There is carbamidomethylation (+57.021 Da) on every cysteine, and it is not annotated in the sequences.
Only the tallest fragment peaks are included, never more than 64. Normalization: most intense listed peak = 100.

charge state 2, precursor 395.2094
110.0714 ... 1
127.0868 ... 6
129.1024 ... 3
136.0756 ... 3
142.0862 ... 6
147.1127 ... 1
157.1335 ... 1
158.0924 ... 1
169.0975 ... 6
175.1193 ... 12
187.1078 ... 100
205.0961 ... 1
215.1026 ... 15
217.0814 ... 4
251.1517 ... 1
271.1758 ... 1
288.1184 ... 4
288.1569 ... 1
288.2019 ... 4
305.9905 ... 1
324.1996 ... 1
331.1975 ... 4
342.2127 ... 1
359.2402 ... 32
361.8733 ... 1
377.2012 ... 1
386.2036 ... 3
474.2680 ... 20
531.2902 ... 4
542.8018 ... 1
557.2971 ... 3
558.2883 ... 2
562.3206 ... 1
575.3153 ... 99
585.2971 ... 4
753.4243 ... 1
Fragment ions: y1-17 158.0924, y1 175.1193, a2 187.1078, b2 215.1026, internal TD 217.0814, y2-17 271.1758, internal TDA 288.1184, y2 288.2019, y3-17 342.2127, y3 359.2402, p-18^2+ 386.2036, y4 474.2680, y5-17 558.2883, y5 575.3153
Peptide matches:
  DVTDAIR (almost certain, 99%)
Chemical formula: C32H56N10O13
Precursor error: +1.8 ppm
Share of listed intensity explained: 84%
Bonds covered: 5 of 6
Precursor neutral mass: 788.404 Da
Order not fixed by the main ion series: D1-V2

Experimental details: Sample organism: Homo sapiens. Fragmentation type: HCD.